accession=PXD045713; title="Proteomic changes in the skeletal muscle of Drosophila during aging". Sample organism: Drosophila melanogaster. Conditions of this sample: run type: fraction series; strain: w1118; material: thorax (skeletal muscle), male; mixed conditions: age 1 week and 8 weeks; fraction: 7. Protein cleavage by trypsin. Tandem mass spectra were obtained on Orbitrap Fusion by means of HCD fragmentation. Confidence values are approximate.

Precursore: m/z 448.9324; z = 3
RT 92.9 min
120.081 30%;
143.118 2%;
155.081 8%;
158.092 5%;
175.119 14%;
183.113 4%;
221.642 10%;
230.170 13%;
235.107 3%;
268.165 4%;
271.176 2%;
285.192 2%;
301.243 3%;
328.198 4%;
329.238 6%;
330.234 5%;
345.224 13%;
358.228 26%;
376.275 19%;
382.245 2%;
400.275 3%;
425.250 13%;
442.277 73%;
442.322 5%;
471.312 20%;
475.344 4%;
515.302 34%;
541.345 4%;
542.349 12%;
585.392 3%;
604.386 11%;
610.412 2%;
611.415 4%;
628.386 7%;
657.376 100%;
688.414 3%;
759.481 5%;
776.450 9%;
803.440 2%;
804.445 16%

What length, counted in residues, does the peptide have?
The peptide is 10 residues long.

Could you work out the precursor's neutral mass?
That works out to 1343.775 Da: (m/z − 1.00728) × 3.

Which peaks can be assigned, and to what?
175.119 [y1], 345.224 [y3], 442.277 [y4], 221.642 [y4^2], 541.345 [y5], 271.176 [y5^2], 688.414 [y6], 803.440 [y7], 358.228 [b1], 471.312 [b2], 542.349 [b3], 657.376 [b4], 804.445 [b5], 158.092 [y1-NH3], 328.198 [y3-NH3], 425.250 [y4-NH3], 330.234 [a1], 776.450 [a5], 155.081 [internal-PG], 268.165 [internal-PGL], 120.081 [immonium F], 230.170 [tag ion]

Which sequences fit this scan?
1) (tmt)-QLADFVPGLR (near certain, 99%)

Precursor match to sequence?
The m/z calculates to 448.9328, so the error is -0.8 ppm.

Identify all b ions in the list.
b1, b2, b3, b4 and b5.

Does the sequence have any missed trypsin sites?
Zero missed sites.